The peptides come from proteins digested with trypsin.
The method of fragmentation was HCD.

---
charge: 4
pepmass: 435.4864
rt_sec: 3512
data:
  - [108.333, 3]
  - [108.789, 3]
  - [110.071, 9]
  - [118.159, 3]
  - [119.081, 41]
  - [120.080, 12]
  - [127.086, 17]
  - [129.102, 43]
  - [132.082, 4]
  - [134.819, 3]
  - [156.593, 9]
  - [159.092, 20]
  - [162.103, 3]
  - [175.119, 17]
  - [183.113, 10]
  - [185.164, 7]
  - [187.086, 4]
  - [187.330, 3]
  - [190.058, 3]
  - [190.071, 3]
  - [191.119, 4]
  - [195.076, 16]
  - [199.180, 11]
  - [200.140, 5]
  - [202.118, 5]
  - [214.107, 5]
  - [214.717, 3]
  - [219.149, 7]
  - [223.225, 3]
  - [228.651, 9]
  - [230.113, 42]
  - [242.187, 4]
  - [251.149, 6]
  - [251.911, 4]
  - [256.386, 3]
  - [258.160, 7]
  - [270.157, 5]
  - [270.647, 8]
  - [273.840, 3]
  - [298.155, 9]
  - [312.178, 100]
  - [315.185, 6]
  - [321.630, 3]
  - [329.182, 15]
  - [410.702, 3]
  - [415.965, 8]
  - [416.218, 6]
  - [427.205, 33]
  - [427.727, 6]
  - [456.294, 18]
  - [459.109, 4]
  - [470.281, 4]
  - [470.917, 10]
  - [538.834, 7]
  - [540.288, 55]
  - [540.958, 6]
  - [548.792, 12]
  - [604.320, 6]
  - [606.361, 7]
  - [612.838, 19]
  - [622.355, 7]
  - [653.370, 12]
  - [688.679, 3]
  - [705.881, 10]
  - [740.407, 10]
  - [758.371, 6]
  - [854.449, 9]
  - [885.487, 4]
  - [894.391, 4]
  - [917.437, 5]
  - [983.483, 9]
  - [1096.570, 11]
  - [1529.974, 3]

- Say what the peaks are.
  y1 = 175.119, y2 = 312.178, y2++ = 156.593, y3 = 427.205, y3++ = 214.107, y4 = 540.288, y4++ = 270.647, y5 = 653.370, y6 = 740.407, y7 = 854.449, y7++ = 427.727, y8 = 983.483, y9 = 1096.570, y9++ = 548.792, y10++ = 612.838, y11++ = 705.881, y11+++ = 470.917, b2 = 230.113, b3 = 329.182, b7 = 885.487, y10-NH3++ = 604.320, a2 = 202.118, internal-KL = 242.187, immonium H = 110.071, immonium W = 159.092

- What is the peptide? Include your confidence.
  TQVWKLENSLLDHR
Estimated probability: 0.99

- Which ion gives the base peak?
  Peak m/z 312.178 -> y2: the last 2 residues (HR), charge 1+.

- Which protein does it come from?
  Carbonic anhydrase 6 (CA6, P23280), residues 242 to 255.

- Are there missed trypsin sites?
  Yes, 1: after K5.